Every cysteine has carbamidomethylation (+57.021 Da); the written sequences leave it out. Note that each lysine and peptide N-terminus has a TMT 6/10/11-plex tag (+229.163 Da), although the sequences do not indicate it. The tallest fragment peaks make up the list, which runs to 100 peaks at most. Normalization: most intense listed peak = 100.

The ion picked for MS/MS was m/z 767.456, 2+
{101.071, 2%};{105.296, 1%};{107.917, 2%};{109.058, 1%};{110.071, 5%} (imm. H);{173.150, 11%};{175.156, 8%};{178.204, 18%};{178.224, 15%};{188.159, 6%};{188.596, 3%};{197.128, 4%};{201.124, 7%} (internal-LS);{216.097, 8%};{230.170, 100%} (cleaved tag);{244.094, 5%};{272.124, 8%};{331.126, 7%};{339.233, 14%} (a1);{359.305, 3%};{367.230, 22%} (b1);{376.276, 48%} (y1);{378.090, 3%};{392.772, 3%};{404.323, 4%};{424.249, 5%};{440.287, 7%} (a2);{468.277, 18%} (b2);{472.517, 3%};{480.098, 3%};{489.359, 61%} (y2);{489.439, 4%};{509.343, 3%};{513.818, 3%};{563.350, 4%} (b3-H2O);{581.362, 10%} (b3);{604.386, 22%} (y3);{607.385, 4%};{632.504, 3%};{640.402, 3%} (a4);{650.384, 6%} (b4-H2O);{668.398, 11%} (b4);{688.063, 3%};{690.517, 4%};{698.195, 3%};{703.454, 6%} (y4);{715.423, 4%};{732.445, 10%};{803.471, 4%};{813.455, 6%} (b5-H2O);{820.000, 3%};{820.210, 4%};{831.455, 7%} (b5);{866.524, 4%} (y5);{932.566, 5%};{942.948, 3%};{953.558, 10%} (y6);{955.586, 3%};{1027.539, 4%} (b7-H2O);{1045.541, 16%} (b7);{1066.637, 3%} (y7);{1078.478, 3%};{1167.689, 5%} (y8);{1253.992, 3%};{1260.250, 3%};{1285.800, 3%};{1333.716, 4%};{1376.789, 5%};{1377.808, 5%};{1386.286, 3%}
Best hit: HTLSYVDIK
Reliability: 99%
Other contenders: -
Formula: C65[13C]8H118N14[15N]2O19
Theoretical neutral mass: 1532.8968 Da
Bond coverage: 8 of 8
Protein: Succinate dehydrogenase [ubiquinone] flavoprotein subunit, mitochondrial (Sdha, Q8K2B3)
Protein's organism: Mus musculus
Neutral mass: 1532.897 Da
Order not fixed by the main ion series: none

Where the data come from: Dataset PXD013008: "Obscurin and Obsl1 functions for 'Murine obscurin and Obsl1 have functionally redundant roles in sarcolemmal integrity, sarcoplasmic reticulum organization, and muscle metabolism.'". The sample was obtained from Mus musculus. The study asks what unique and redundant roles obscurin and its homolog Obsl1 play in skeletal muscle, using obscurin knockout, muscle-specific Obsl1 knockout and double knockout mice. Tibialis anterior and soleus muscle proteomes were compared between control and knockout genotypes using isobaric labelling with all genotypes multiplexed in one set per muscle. Proteolysis was carried out with trypsin. Setup: LTQ Orbitrap Elite, HCD.